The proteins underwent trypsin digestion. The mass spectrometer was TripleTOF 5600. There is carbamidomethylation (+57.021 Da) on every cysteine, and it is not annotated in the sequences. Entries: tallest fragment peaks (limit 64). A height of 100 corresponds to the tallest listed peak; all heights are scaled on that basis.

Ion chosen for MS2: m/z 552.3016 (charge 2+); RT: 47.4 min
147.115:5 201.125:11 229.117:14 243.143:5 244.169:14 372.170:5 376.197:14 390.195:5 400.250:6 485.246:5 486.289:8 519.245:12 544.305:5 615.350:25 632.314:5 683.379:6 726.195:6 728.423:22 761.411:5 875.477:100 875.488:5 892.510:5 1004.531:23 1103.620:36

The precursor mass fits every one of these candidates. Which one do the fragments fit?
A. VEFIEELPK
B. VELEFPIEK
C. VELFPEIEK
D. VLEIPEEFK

A = VEFIEELPK. The b and y ion matches total 7 for A, 5 for B, 4 for C and 2 for D.

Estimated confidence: almost certain
Fragment ions: y1+ = 147.115, a2+ = 201.125, b2+ = 229.117, y2+ = 244.169, y4+ = 486.289, internal-EFIE = 519.245, y6+ = 728.423, y7+ = 875.488, y8+ = 1004.531